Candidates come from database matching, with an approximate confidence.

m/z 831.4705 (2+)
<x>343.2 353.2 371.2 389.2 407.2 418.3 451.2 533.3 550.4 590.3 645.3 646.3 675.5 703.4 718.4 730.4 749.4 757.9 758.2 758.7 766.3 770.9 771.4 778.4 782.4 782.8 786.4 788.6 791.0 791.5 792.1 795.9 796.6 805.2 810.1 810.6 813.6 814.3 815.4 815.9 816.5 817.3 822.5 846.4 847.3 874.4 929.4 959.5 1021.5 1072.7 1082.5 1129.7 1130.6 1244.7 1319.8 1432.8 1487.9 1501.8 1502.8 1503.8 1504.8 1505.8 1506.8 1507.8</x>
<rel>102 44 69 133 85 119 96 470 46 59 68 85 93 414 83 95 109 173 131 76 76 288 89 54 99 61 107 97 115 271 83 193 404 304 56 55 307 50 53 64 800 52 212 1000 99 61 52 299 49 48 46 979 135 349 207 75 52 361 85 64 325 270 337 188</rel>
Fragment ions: 343.2: y2-H2O, 418.3: b1, 533.3: b2, 590.3: b3, 675.5: a4, 703.4: b4, 749.4: y6, 788.6: a5, 816.5: b5, 817.3: b5 13C, 822.5: precursor-H2O++, 846.4: y7, 847.3: y7 13C, 959.5: y8, 1072.7: y9, 1129.7: y10, 1130.6: y10 13C, 1244.7: y11, 1487.9: b11
What it could be:
- (tmtpro)-LDGLLPPGSFWR 99%
Modifications: a TMTpro tag on the N-terminus
Chemical formula: C73[13C]7H121N17[15N]2O19
Calculated mass: 1660.9262 Da
Mass error: +0.2 ppm
Backbone bonds with an ion: 7 of 11
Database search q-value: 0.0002
Source protein: Uncharacterized protein (KY5_4970, A0A291QEJ6)
Protein positions: 144-155
Protein's organism: Streptomyces formicae
Measured neutral mass: 1660.926 Da

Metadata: The material is from Streptomyces formicae. Experimental condition: material: whole-cell biomass; medium: SFM agar; time: 5 days growth. The digesting enzyme was trypsin. Fragment spectra were generated by CID and measured on Orbitrap Eclipse. Low-resolution MS/MS; allow 0.5 m/z on fragment masses.